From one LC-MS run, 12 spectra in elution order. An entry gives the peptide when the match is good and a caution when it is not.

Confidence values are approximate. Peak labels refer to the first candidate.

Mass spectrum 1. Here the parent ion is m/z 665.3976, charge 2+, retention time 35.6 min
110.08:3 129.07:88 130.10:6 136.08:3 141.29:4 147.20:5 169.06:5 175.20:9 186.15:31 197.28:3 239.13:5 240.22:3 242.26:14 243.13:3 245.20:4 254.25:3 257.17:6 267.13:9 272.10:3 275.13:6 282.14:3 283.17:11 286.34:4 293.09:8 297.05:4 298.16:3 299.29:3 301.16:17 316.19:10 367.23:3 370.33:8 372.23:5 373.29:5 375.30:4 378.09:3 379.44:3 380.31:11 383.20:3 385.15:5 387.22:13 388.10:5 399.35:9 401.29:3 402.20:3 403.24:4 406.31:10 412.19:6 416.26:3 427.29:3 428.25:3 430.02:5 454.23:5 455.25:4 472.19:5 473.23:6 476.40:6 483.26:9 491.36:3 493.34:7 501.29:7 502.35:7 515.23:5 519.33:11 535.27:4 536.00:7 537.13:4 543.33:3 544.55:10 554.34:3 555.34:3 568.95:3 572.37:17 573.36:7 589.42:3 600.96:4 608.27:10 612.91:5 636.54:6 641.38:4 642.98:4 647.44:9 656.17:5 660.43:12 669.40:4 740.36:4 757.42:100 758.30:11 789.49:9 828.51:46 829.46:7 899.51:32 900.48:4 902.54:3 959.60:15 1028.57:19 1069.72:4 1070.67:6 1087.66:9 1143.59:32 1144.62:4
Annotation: y1-H2O 129.07, y9 959.60, b2 242.26, y6 660.43, y11^2 608.27, y10^2 544.55, y10 1087.66, y7 789.49, a4 399.35, b3 370.33, y4 502.35, y10-NH3 1070.67, y1 147.20, b6 669.40, y3 403.24, y10-H2O 1069.72, b4 427.29, y8 902.54
Candidate sequences:
1) LKQGIESAVQKK as its M+1 isotope - 0.99
Theoretical neutral mass: 1327.7823 Da; Explained intensity: 24%; Observed mass: 1328.781 Da (M+1 peak)

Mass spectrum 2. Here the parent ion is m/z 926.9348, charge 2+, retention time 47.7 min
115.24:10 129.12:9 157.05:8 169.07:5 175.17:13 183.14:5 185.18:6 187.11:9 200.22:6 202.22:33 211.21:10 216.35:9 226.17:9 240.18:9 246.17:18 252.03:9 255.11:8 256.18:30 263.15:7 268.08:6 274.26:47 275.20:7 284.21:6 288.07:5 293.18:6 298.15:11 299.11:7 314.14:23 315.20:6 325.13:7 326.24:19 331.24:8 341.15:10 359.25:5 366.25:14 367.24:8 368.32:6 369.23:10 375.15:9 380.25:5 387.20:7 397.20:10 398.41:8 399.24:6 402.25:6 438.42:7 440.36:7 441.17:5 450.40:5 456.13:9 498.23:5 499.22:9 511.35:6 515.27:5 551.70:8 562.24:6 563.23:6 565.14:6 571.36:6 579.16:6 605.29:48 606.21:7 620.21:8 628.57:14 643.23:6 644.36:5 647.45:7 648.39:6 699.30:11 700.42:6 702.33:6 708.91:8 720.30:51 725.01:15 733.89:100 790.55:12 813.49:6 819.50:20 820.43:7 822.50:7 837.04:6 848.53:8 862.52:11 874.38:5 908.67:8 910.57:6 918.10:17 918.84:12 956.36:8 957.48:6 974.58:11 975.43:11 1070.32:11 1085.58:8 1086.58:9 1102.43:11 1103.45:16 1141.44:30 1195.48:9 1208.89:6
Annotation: y13^2 733.89, y6 720.30, y5 605.29, b3 274.26, b3-H2O 256.18, y10 1141.44, y7 819.50, y2 or a3 246.17, p-H2O^2 918.10, y1 175.17, y14^2 790.55, y9 1070.32, b4-H2O 369.23, a5 456.13, b2 187.11, y3 375.15, y8 956.36, y1-H2O 157.05, b4 387.20, y5 isotope 606.21, y7 isotope 820.43, y6-H2O 702.33, y10^2 571.36, a4 359.25, b2-H2O 169.07
Candidate sequences:
1) ADSLPLDANHVN[+0.9840]TEEAR - 0.98
Theoretical neutral mass: 1851.8599 Da; Precursor error: -2.6 ppm; Explained intensity: 43%; Observed mass: 1851.855 Da

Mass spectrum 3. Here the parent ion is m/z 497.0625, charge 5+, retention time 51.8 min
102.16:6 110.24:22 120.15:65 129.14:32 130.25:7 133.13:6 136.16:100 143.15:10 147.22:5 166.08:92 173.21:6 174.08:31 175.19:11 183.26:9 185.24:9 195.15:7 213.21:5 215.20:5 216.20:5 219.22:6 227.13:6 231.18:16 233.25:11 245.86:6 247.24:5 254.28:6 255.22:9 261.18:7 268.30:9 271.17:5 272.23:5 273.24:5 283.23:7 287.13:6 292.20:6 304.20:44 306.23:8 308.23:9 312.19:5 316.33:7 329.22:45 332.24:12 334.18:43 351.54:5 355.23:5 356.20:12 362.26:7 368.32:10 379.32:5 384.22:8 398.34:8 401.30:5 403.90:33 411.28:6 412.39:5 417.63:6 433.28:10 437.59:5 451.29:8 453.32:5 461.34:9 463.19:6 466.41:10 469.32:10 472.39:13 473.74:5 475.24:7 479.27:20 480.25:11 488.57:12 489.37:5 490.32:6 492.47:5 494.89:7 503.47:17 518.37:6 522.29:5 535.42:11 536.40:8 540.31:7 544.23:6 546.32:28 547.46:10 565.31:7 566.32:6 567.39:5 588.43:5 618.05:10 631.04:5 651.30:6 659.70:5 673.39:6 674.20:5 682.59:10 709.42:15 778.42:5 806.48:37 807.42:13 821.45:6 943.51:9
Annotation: imm. Y 136.16, y2 304.20, y6 806.48, y6^2 403.90, y4 546.32, imm. H 110.24, b10^2 503.47, y5 709.42, y6 isotope 807.42, y7^2 472.39, b5 535.42, y1 175.19, y4 isotope 547.46, y3 433.28, y10^2 682.59, y9^2 618.05, y7 943.51, b5^2 268.30, b4 398.34, b5-NH3 518.37
Candidate sequences:
1) KVIGHLAN[+0.9840]GNLEYKHPYLEER - 0.90
2) KVIGHLANGN[+0.9840]LEYKHPYLEER - 0.10
Localization is not certain.
Theoretical neutral mass: 2480.2812 Da; Precursor error: -2.0 ppm; Explained intensity: 34%; Observed mass: 2480.276 Da

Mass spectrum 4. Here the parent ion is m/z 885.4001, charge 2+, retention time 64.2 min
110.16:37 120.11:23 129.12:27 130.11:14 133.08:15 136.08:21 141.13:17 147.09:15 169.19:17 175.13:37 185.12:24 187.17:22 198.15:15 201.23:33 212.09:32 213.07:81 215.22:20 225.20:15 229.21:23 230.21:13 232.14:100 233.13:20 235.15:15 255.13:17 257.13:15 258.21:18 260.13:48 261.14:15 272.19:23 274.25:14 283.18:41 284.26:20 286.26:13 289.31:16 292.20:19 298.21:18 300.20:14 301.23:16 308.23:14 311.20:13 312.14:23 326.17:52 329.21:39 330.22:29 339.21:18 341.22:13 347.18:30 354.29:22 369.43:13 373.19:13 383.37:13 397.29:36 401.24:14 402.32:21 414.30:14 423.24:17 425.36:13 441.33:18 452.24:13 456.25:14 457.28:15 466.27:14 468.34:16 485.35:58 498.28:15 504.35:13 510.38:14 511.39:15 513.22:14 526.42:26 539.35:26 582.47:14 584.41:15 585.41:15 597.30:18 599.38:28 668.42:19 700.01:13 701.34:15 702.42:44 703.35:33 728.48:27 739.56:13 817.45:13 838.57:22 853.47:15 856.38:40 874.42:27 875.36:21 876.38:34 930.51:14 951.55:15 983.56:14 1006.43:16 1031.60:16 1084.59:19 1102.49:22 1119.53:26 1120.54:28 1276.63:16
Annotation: a2 232.14, b2 260.13, y5 702.42, b3-H2O 329.21, imm. H 110.16, y1 175.13, p-H2O^2 876.38, b3 347.18, y7 874.42, y9 1119.53, y4 539.35, imm. F 120.11, y2-NH3 272.19, y9-NH3 1102.49, imm. Y 136.08, y3 402.32, y2 289.31, a1 133.08, a4 466.27, y6 817.45
Candidate sequences:
1) C[+57.0215]VSFGVNMGDYHLNR as its M+1 isotope - 0.99
Theoretical neutral mass: 1767.7821 Da; Explained intensity: 28%; Observed mass: 1768.786 Da (M+1 peak)

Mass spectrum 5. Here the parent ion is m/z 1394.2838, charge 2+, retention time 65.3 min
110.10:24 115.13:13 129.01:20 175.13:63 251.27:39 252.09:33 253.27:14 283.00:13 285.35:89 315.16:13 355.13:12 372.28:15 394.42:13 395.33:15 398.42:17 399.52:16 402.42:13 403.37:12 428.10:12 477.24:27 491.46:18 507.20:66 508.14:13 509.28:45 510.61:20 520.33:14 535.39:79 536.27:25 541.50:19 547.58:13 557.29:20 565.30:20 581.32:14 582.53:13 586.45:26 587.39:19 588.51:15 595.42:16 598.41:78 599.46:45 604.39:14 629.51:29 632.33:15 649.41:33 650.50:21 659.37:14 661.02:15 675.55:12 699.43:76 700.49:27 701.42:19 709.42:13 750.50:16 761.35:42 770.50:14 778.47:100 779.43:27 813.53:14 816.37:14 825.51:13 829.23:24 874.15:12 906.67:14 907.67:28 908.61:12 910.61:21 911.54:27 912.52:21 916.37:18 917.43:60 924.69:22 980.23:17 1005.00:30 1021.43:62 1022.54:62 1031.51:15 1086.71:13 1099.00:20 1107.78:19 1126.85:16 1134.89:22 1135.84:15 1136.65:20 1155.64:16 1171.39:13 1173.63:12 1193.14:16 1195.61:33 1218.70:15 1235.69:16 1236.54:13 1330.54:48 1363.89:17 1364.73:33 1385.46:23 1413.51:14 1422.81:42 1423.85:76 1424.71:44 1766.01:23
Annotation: b7 778.47, b3 285.35, b5 535.39, y5 598.41, y6 699.43, y1 175.13, b9 1021.43, y13 1422.81, b7-NH3 761.35, y24^2 1364.73, b6 649.41, y18^2 1005.00, b7 isotope 779.43, y6 isotope 700.49, y8 911.54, b5 isotope 536.27, imm. H 110.10, a2 129.01, y10-NH3 1136.65, b12 1363.89, b4 398.42, b11 1235.69, a7 750.50, b11-NH3 1218.70, b6-NH3 632.33, b8 906.67, y5-NH3 581.32, b11 isotope 1236.54, y3 402.42
Candidate sequences:
1) GVQLHNEKDLTKPATLEVITPVQVR as its M+2 isotope - 0.95
Theoretical neutral mass: 2784.5498 Da; Explained intensity: 40%; Observed mass: 2786.553 Da (M+2 peak)

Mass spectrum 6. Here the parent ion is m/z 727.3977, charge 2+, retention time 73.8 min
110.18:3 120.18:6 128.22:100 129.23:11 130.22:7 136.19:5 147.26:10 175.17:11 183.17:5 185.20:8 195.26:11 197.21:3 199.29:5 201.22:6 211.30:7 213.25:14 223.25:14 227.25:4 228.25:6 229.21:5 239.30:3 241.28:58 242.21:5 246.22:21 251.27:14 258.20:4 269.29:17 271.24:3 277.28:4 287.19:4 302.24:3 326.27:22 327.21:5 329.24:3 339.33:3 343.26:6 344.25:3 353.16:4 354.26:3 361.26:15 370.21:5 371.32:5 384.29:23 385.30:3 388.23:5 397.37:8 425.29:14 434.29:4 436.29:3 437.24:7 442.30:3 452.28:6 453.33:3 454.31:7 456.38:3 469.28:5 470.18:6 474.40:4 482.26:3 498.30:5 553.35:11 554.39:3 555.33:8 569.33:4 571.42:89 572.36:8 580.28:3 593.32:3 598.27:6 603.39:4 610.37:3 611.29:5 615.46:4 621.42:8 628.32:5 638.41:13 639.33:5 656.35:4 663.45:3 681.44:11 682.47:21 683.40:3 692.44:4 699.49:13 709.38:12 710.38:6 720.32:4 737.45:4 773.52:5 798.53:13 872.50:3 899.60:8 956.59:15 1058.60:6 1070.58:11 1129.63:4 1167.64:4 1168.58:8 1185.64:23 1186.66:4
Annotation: a1 128.22, y5 571.42, a2 241.28, y11 1185.64, b3 384.29, y6-NH3 682.47, y2 246.22, b2 269.29, y3 361.26, y9 956.59, b2-H2O 251.27, y7 798.53, b6-H2O 638.41, y6 699.49, y10 1070.58, y6-H2O 681.44, y5-H2O 553.35, y1 147.26, y8 899.60, b5 555.33, y5 isotope 572.36, y2-H2O 228.25, y3-H2O 343.26, b4 498.30, y11 isotope 1186.66, b7-H2O 737.45, b6 656.35, y4 474.40, y11-H2O 1167.64, y6-NH3 isotope 683.40, b3 isotope 385.30, y4-H2O 456.38
Candidate sequences:
1) [+42.0106]-ILDNGTVQPLDVK - 0.85
Theoretical neutral mass: 1452.7824 Da; Precursor error: -1.1 ppm; Explained intensity: 59%; Observed mass: 1452.781 Da

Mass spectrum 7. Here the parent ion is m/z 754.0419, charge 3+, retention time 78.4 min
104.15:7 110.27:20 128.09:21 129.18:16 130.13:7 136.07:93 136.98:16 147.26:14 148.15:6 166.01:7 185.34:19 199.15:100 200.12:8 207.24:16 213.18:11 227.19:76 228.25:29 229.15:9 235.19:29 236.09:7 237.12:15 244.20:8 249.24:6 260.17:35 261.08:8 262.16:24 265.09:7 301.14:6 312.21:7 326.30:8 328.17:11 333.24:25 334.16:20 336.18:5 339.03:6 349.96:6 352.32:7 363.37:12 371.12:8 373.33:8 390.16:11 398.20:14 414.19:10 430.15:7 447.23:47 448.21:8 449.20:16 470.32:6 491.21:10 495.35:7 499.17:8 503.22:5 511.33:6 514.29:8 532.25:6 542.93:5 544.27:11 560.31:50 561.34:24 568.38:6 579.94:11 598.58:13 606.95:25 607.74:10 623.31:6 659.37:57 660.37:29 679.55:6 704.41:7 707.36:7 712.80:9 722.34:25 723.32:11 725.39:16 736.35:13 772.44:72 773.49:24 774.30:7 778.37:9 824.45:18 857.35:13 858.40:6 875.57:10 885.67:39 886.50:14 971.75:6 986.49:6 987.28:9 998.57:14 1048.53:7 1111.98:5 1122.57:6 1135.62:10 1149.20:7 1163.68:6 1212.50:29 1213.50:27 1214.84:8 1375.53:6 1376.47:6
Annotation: a2 199.15, imm. Y 136.07, b2 227.19, y7 772.44, y6 659.37, y5 560.31, y4 447.23, y16^2 or y8 885.67, y6 isotope 660.37, b11 1212.50, b11 isotope 1213.50, b11^2 606.95, y3 333.24, y2 262.16, y7 isotope 773.49, y5 isotope 561.34, b7 824.45, b6 725.39, y1 147.26, b6^2 363.37, b3 390.16, b4 491.21, y2-H2O 244.20, y4 isotope 448.21, y4-NH3 430.15, b6-H2O 707.36, b12 1375.53, b12 isotope 1376.47, b8^2 470.32, y10 1163.68
Candidate sequences:
1) [+26.0157]-AEYTPHVDTGDYIIVLNADK - 0.85
Theoretical neutral mass: 2259.1059 Da; Precursor error: -0.9 ppm; Explained intensity: 54%; Observed mass: 2259.104 Da

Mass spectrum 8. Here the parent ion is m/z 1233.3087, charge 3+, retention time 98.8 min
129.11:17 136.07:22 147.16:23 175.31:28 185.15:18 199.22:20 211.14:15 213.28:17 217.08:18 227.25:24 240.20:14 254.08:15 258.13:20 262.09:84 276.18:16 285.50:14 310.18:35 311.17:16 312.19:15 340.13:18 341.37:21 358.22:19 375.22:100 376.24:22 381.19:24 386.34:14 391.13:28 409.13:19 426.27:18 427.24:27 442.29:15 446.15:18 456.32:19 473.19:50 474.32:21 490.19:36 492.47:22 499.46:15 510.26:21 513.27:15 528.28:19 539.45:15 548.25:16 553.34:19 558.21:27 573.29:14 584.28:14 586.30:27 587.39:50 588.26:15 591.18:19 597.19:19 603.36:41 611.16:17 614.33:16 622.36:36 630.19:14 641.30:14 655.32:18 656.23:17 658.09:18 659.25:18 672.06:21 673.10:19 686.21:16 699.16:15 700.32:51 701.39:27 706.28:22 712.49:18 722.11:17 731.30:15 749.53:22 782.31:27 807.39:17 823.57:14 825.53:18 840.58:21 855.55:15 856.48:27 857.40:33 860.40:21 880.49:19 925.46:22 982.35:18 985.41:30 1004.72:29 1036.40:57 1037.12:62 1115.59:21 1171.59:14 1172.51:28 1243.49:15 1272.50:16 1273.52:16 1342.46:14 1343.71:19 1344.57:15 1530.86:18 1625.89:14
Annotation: y18^2 1036.40, y5 603.36, b11^2 622.36, y1 175.31, b5 558.21, y5-NH3 586.30, imm. Y 136.07, b10 1115.59, b12^2 672.06, y7 860.40, b3 258.13, y6 731.30, b11 1243.49, b6-H2O 641.30, b15 1625.89, b3-H2O 240.20
Candidate sequences:
1) GSIYHTIDLDQVVLAPPLTTPC[+57.0215]FGQLEKPAM[+15.9949]IR as its M+1 isotope - 0.90
Theoretical neutral mass: 3695.9055 Da; Explained intensity: 17%; Observed mass: 3696.904 Da (M+1 peak)

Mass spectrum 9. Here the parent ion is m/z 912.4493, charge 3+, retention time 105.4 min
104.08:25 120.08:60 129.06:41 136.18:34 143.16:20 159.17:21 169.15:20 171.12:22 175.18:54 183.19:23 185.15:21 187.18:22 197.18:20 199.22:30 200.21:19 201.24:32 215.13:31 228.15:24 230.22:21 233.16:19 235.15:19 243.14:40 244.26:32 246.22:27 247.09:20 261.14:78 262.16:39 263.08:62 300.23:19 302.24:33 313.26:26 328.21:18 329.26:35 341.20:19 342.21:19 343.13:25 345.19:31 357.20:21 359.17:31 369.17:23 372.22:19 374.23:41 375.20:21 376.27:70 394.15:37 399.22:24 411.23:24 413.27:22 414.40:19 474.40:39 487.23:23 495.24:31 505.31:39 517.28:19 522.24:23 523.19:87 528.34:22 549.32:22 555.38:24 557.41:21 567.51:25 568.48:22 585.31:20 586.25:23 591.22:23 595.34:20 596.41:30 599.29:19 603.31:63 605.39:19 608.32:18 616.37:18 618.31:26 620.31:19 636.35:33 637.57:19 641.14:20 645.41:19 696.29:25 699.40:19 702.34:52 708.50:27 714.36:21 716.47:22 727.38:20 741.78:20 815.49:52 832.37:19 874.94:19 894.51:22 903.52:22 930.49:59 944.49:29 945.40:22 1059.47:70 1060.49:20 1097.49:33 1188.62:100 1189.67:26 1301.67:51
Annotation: no ion series assigned
Candidate sequences: unassigned
Observed mass: 2734.326 Da

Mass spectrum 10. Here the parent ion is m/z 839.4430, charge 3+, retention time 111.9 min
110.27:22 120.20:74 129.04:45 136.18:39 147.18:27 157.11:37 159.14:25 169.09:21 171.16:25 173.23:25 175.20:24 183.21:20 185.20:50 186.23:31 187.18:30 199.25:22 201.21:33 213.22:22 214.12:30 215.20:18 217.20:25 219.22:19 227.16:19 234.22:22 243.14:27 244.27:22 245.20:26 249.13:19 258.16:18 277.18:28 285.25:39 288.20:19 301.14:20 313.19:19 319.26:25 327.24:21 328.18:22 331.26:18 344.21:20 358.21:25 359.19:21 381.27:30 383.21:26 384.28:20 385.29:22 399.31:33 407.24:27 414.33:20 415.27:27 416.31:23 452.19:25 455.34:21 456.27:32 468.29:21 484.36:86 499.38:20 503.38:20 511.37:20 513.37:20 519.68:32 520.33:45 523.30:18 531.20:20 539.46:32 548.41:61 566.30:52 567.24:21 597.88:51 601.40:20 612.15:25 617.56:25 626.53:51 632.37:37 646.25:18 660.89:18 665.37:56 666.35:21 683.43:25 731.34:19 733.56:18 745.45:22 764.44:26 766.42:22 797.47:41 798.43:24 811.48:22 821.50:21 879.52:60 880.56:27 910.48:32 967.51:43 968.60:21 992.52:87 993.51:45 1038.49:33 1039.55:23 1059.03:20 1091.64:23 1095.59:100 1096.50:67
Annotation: b11 1095.59, y9 992.52, b9^2 484.36, imm. F 120.20, b11 isotope 1096.50, b11^2 548.41, y8 879.52, y6 665.37, y5 566.30, b12^2 597.88, b13^2 626.53, b5 520.33, y9 isotope 993.51, b9 967.51, b7 797.47, imm. Y 136.18, b10 1038.49, b7^2 399.31, b8 910.48, y3 381.27, b4 407.24, y1 147.18, y8 isotope 880.56, y7 764.44, b2 171.16, y4 452.19, b6 683.43, b7 isotope 798.43, y10 1091.64, b10 isotope 1039.55, y2 234.22, y5 isotope 567.24, y6 isotope 666.35, b9 isotope 968.60
Candidate sequences:
1) [+26.0157]-SGVHIYNLGAGVGSSVLDVVNAFSK - 0.35
Observed mass: 2515.307 Da

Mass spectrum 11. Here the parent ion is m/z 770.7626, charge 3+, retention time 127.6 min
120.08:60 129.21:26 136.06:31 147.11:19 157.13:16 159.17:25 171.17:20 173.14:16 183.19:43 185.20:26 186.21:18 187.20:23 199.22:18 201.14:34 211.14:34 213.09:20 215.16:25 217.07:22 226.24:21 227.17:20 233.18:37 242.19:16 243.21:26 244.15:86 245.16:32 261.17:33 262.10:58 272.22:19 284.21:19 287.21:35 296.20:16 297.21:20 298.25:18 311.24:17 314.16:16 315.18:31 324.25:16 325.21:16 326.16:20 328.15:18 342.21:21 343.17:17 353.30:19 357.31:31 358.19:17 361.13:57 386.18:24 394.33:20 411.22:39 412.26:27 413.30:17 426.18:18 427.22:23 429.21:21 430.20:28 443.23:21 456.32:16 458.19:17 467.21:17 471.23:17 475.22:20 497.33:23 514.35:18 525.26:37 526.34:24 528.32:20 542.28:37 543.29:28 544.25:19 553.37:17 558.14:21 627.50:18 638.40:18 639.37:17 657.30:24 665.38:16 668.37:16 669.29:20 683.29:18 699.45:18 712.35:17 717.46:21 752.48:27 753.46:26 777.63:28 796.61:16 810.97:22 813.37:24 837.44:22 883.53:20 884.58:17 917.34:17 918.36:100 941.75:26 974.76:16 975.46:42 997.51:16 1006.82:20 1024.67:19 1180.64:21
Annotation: y2 244.15, y5 542.28, b2-H2O 211.14, a2 201.14, y14^2 777.63, y7-NH3 752.48, b8-H2O 837.44, b4 443.23, b3 342.21, b6 669.29, y1 147.11, y6-H2O 638.40, a3 314.16
Candidate sequences:
1) IDITEPSVDETVQIINGLKPK as its M+1 isotope - 0.20
2) [+57.0215]-GQDKGVVVSSVKANSPAAQIGLK - 0.10
Observed mass: 2309.266 Da (M+1 peak)

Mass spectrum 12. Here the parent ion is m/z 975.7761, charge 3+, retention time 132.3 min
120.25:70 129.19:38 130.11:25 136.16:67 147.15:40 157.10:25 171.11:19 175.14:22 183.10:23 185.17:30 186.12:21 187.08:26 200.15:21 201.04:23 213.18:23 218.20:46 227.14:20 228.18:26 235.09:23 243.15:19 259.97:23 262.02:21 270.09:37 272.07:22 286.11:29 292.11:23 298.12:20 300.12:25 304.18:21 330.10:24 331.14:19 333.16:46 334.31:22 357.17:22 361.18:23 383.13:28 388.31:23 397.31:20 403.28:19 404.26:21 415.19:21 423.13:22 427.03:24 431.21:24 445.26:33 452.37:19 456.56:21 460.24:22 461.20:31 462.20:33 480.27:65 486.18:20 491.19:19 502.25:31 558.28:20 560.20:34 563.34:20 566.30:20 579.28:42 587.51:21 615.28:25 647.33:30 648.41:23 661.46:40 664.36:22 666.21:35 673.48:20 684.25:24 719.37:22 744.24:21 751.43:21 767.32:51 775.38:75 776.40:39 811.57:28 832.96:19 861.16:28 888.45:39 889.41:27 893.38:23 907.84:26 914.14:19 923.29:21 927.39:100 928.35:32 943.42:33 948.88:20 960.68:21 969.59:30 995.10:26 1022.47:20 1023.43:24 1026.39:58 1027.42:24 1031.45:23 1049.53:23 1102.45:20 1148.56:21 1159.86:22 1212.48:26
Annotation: y8 927.39, imm. F 120.25, imm. Y 136.16, y4 480.27, y9 1026.39, y7 767.32, y3 333.16, y2 218.20, y5 579.28, y1 147.15, a2 or y1-H2O 129.19, b3 270.09, y6 666.21, y8 isotope 928.35, p-H2O^3 969.59, y11 1212.48, b2 157.10, y9 isotope 1027.42, y2-NH3 201.04, b10-H2O 1031.45, b10 1049.53, y2-H2O 200.15, b11 1148.56
Candidate sequences:
1) GVLGYTEDDVVSTDFNGEVC[+57.0215]TSVFDAK as its M+1 isotope - 0.90
Theoretical neutral mass: 2923.3069 Da; Explained intensity: 33%; Observed mass: 2924.306 Da (M+1 peak)

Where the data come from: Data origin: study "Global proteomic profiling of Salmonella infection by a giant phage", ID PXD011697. The specimen is from Salmonella phage SPN3US. Recorded for this sample: material: cells; medium: M9CA medium with glucose. The sample was digested using trypsin. The experiment used Orbitrap Fusion Lumos as its mass spectrometer. Fragments were measured at unit resolution, so match them within 0.5 m/z.